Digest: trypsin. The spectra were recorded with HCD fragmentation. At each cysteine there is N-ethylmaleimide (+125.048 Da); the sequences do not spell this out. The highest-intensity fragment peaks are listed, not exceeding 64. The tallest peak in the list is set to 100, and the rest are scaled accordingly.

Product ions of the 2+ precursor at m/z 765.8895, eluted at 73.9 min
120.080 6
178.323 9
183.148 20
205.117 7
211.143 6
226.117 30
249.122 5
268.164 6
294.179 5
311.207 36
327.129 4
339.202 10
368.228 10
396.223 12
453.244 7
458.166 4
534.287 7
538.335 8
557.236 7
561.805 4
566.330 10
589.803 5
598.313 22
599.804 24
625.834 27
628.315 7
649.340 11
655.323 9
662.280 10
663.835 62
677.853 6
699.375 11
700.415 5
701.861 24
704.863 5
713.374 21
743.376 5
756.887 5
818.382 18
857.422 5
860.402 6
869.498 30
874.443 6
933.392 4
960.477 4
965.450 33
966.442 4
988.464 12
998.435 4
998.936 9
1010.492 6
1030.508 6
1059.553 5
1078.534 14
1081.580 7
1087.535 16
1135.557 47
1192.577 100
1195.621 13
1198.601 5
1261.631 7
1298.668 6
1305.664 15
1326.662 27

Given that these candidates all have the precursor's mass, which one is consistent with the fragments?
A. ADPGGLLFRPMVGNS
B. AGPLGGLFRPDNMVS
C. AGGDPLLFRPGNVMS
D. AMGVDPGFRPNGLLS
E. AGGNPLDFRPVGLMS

B - AGPLGGLFRPDNMVS. Matched b and y ions: 1 for A, 21 for B, 5 for C, 1 for D and 2 for E.

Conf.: 99%
Marked peaks:
m/z 120.080: immonium F
m/z 183.148: int PL-CO
m/z 205.117: y_2
m/z 211.143: int PL
m/z 226.117: b_3
m/z 268.164: int GPL
m/z 311.207: a_4
m/z 327.129: int PDN
m/z 339.202: b_4
m/z 368.228: a_5
m/z 396.223: b_5
m/z 453.244: b_6
m/z 458.166: int PDNM
m/z 538.335: a_7
m/z 557.236: int PDNMV
m/z 566.330: b_7
m/z 589.803: b_12-NH3(2+)
m/z 598.313: b_12(2+)
m/z 655.323: b_13-NH3(2+)
m/z 662.280: y_6
m/z 663.835: b_13(2+)
m/z 701.861: y_13(2+)
m/z 713.374: b_14(2+)
m/z 756.887: prec-H2O(2+)
m/z 818.382: y_7
m/z 869.498: b_9
m/z 965.450: y_8
m/z 1078.534: y_9
m/z 1081.580: b_11
m/z 1135.557: y_10
m/z 1192.577: y_11
m/z 1195.621: b_12
m/z 1298.668: a_13
m/z 1305.664: y_12
m/z 1326.662: b_13